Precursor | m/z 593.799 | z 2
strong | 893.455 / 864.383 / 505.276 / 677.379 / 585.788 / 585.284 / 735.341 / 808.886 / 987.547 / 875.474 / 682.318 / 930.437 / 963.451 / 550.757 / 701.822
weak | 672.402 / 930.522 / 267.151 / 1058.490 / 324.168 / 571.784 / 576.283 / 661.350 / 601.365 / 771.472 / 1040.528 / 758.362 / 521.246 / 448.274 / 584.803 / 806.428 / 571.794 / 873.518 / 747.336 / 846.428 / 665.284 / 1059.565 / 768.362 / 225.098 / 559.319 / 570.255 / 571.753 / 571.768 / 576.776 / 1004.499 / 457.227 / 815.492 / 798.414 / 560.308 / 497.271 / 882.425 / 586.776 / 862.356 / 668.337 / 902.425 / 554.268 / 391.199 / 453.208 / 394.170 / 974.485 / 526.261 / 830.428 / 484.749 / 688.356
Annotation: y4 = 505.276, prec-17^2+ iso1 = 585.788, prec-17^2+ = 585.284, b5 = 682.318, y7 = 930.437, y8 = 1058.490, b5-17 = 665.284, y5 = 668.337, y3-17 = 391.199
Best match: KQDFYPNFK
How sure: 0.98
Modifications: none
Theoretical neutral mass: 1185.5819 Da
Intensity explained: 20%
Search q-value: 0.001
Precursor neutral mass: 1185.583 Da
Order taken from the database: D3-F4, P6-K9
Probable co-eluting peptide: AKDTVALEALR [z=2] - y5 = 601.365, y6 = 672.402, y7 = 771.472, y9 = 987.547

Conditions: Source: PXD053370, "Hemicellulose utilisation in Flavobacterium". Sample origin: Flavobacterium sp. F52. The sample: material: whole cells; medium: minimal A medium with glucose. The proteins had been digested by trypsin. The spectra were recorded on Orbitrap Fusion.